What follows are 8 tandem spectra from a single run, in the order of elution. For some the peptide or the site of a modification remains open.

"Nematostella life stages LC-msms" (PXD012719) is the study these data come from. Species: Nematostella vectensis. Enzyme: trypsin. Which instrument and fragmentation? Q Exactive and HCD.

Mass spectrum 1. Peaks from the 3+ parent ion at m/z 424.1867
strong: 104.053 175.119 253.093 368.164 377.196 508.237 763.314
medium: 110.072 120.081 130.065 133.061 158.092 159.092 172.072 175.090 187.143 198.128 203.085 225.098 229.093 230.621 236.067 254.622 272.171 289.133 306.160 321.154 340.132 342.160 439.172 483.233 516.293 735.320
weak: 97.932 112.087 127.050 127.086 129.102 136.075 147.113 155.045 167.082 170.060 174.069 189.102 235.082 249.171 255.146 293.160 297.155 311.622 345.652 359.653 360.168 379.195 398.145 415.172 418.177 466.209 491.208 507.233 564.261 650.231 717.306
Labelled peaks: 377.196 is y3, 104.053 is imm. M, 508.237 is y4, 175.119 is y1, 253.093 is b2, 763.314 is b7, 306.160 is y2, 735.320 is a7, 110.072 is imm. H, 203.085 is int MA, 175.090 is int MA-CO, 289.133 is y2-NH3, 158.092 is y1-NH3, 439.172 is b3, 159.092 is imm. W, 225.098 is a2, 254.622 is y4^2, 650.231 is b6, 360.168 is y3-NH3, 398.145 is int WGN[Ammonia-loss]G, 127.050 is b2^2, 189.102 is y3^2, 491.208 is y4-NH3, 155.045 is int GN[Ammonia-loss], 235.082 is b2-H2O, 112.087 is imm. R-NH3
Proposed sequence: DHWGN[Ammonia-loss]GLMAMR
Confidence in the match: 70%
Also possible: none of these - 30%

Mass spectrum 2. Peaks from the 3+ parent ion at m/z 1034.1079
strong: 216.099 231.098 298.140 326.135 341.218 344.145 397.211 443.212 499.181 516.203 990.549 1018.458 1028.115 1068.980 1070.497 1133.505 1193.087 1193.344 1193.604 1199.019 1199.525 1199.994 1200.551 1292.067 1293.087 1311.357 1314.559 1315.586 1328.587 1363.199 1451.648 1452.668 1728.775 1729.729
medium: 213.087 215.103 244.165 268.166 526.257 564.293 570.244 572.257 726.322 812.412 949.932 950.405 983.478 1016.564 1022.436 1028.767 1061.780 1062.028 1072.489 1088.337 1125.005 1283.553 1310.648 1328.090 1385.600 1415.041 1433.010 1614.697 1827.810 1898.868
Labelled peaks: 1199.525 is y10, 1314.559 is y11, 1070.497 is y9, 1068.980 is y18^2, 1292.067 is y21^2, 516.203 is b5, 1133.505 is y19^2, 216.099 is b2, 1199.019 is y20^2, 1451.648 is y12, 499.181 is b5-NH3, 1018.458 is y17^2, 950.405 is b16^2, 726.322 is y12^2, 949.932 is y16^2, 1283.553 is y21-NH3^2, 983.478 is y8, 1614.697 is y13, 564.293 is y4, 1898.868 is y16, 812.412 is y6, 1827.810 is y15, 1125.005 is y19-NH3^2
Proposed sequence: NTDNAWMETHAVNYHDESGNTFNQFR picked at isotope +2
Confidence in the match: 99%

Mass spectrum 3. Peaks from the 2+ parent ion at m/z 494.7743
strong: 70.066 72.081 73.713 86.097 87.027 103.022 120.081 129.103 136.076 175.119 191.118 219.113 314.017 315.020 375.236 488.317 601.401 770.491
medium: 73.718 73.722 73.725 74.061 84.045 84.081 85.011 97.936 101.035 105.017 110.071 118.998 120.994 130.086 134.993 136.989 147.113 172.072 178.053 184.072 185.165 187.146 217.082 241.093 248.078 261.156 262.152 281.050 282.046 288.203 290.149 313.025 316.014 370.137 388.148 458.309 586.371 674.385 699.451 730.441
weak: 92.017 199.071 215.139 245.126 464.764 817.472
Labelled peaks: 86.097 is imm. L/I, 488.317 is y4, 601.401 is y5, 175.119 is y1, 375.236 is y3, 172.072 is b2, 370.137 is b4-H2O, 730.441 is y6, 241.093 is b3-H2O, 262.152 is y2, 84.045 is imm. E-H2O, 101.035 is b1, 388.148 is b4, 245.126 is y2-NH3, 817.472 is y7
Proposed sequence: [Carbamyl]-GASEILLSR
Confidence in the match: 85%
Also possible: none of these - 15%

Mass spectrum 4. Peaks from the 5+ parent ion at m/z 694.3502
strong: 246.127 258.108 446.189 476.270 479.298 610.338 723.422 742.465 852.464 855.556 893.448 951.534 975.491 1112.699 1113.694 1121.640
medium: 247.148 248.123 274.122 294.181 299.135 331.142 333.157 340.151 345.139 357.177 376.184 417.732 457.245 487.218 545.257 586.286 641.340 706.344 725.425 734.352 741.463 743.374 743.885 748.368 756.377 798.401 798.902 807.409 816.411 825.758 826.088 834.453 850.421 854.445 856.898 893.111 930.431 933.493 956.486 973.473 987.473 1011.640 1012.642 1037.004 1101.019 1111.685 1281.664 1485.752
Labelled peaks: 852.464 is y6, 951.534 is y7, 723.422 is y5, 610.338 is y4, 479.298 is y3, 446.189 is b4, 1121.640 is y9, 476.270 is y7^2, 258.108 is int QE, 893.448 is y23^3+i, 417.732 is y6-H2O^2, 826.088 is y21^3+i, 834.453 is y6-H2O, 294.181 is y2, 798.902 is y13-NH3^2, 1281.664 is y10, 545.257 is b5, 807.409 is y13^2, 641.340 is y10^2, 345.139 is int SQE, 798.401 is y13-H2O^2, 299.135 is b3-H2O, 893.111 is y23^3, 825.758 is y21^3, 357.177 is int QEV, 376.184 is int EVF, 331.142 is int C[Carbamidomethyl]GI, 333.157 is int QGF, 1485.752 is y12
Proposed sequence: TSQEVFVMAPHSKDPSIQGFC[Carbamidomethyl]GIVEIMK[Carbamidomethyl]FK
Confidence in the match: 40%
Also possible: none of these - 60%

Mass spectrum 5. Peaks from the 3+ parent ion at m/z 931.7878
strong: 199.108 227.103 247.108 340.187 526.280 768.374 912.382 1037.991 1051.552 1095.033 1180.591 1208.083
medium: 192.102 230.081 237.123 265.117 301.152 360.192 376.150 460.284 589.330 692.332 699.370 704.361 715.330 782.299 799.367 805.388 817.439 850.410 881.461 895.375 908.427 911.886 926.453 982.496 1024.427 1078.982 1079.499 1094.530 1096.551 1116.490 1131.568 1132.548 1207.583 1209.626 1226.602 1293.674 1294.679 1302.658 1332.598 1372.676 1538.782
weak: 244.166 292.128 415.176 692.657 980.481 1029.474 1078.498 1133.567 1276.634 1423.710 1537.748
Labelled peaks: 1051.552 is y9, 227.103 is int PE, 1037.991 is y17^2, 340.187 is int LPE, 247.108 is b2-H2O, 1208.083 is y20^2+i, 1180.591 is y10, 526.280 is y9^2, 199.108 is int PE-CO, 1095.033 is y18^2+i, 360.192 is b3-H2O, 376.150 is int PYD, 265.117 is b2, 1207.583 is y20^2, 704.361 is y6, 805.388 is y20^3, 589.330 is y5, 1294.679 is y11+i, 850.410 is y14^2, 1094.530 is y18^2, 237.123 is a2, 1293.674 is y11, 817.439 is y7, 699.370 is b6-H2O, 460.284 is y4, 782.299 is int PYDYNE, 715.330 is int PELPYD, 1276.634 is y11-NH3, 1029.474 is y17-NH3^2
Proposed sequence: YTLPELPYDYNELEPHIDEATLR picked at isotope +2
Confidence in the match: 99%

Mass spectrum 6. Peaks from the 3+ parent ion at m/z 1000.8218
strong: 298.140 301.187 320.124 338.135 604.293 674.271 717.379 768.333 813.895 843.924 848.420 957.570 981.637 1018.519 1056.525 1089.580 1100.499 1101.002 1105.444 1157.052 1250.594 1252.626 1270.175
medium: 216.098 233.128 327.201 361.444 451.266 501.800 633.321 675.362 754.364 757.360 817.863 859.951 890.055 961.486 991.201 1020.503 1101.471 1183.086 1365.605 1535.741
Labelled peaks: 1018.519 is y10, 1252.626 is y12, 1105.444 is b10, 1089.580 is y11, 768.333 is b14^2, 848.420 is y8, 301.187 is y3, 604.293 is y6, 1056.525 is y20^2, 717.379 is y7, 674.271 is b12-H2O^2, 961.486 is y9, 817.863 is b15^2
Proposed sequence: AVDGMREEGC[Carbamidomethyl]PYIGVLYAGIMLTSDGPK picked at isotope +1
Confidence in the match: 90%

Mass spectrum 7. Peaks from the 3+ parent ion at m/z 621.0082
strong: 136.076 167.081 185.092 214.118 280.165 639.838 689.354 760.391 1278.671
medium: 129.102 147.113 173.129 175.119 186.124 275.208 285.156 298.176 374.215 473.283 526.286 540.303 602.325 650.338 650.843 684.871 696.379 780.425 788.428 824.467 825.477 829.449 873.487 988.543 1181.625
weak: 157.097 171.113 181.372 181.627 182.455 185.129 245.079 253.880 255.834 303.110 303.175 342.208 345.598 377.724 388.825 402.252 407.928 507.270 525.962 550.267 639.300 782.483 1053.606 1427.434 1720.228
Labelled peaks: no ion series assigned
Proposed sequence: no peptide assigned

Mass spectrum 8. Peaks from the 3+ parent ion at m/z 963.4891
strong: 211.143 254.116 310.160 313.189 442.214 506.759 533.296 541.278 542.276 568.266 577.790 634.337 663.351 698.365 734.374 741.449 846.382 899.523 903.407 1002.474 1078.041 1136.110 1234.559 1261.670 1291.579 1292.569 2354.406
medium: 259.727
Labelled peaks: 903.407 is y8, 1002.474 is y9, 846.382 is y7, 568.266 is y5, 313.189 is int AAIG
Proposed sequence: TSAPGGGSAAAAIAAIGAALGTM[Oxidation]VGFMSYGNK picked at isotope +2
Confidence in the match: 35%
Also possible: TSAP[Oxidation]GGGSAAAAIAAIGAALGTMVGFMSYGNK picked at isotope +2 - 25%; none of these - 40%